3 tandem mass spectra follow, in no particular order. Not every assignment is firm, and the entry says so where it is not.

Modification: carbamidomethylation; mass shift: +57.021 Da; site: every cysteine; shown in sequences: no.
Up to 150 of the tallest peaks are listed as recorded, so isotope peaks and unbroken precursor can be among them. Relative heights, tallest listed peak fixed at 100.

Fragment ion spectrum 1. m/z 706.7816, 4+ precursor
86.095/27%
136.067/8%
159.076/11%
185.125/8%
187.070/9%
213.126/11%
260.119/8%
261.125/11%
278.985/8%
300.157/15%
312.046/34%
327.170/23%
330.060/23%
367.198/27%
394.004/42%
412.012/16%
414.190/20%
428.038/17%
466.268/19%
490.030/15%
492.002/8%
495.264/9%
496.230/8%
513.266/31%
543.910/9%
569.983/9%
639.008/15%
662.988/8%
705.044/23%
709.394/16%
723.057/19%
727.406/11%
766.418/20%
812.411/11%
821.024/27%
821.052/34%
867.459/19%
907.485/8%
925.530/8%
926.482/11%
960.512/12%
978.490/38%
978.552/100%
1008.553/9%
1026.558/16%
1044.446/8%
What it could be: unassigned
Precursor neutral mass: 2823.097 Da

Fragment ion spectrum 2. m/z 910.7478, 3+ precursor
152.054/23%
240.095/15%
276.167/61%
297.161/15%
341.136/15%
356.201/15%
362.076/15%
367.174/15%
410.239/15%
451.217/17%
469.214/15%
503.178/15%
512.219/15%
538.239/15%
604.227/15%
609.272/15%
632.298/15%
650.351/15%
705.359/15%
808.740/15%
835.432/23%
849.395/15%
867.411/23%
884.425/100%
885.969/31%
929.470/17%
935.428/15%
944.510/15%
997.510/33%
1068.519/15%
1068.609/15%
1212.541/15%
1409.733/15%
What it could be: no reliable match
Precursor neutral mass: 2729.222 Da

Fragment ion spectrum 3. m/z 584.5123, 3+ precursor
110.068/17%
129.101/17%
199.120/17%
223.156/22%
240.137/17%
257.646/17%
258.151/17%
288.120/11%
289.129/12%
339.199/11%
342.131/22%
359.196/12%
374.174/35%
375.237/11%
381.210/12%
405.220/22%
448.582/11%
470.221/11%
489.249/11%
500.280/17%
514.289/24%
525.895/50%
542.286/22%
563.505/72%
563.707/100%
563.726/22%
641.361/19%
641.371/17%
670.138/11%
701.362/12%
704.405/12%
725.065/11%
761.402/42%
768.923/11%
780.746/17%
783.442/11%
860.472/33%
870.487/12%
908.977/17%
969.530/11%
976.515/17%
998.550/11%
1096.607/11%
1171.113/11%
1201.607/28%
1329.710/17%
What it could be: no reliable match
Precursor neutral mass: 1750.515 Da

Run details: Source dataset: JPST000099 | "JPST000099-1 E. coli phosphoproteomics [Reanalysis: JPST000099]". Species of origin: Escherichia coli. Protease for the digest: trypsin. Instrument used: TripleTOF 5600.